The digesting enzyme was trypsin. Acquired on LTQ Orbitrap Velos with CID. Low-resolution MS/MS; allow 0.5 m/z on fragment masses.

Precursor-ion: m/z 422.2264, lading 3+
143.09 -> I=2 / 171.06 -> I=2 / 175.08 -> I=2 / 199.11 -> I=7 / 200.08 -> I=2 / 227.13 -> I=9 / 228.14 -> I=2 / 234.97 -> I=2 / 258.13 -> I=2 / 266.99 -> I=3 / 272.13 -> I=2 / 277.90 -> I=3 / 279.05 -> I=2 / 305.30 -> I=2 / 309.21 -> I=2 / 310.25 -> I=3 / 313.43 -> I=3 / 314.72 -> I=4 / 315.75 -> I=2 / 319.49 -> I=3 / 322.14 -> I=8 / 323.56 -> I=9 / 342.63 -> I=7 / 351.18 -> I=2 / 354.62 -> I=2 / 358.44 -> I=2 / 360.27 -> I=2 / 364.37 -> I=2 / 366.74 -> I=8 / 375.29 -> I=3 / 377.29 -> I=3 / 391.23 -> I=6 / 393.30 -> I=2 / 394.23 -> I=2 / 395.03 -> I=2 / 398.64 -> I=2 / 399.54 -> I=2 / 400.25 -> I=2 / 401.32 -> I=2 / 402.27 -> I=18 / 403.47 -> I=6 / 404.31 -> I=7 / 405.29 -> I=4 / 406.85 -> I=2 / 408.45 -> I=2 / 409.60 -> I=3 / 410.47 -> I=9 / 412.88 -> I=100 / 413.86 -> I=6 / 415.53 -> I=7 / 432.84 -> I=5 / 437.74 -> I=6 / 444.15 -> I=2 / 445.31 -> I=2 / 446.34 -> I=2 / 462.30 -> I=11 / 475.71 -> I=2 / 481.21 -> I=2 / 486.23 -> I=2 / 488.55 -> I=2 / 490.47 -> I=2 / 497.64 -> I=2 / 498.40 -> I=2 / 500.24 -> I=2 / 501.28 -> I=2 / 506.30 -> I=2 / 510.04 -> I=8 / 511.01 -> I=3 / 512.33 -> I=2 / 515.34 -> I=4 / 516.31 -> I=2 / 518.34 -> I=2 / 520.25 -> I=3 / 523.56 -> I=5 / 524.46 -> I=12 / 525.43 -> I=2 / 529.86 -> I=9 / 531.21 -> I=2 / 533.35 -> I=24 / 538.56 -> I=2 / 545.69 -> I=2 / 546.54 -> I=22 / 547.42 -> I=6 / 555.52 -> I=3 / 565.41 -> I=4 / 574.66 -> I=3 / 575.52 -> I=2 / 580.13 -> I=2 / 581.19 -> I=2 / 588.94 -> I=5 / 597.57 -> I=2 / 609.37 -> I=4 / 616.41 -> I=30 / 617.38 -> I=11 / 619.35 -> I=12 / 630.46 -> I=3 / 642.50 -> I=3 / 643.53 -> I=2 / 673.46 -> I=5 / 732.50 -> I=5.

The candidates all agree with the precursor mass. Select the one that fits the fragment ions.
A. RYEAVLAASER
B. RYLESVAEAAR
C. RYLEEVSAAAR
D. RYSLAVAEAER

RYEAVLAASER, labeled A. Counting the matched b and y ions gives 16 for A, 7 for B, 6 for C and 8 for D.

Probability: 0.99
Explained peaks:
y_5	533.35
b_7^2	402.27
b_5	619.35
y_4	462.30
y_6^2	323.56
b_6^2	366.74
y_3	391.23
b_6	732.50
b_4	520.25
y_1	175.08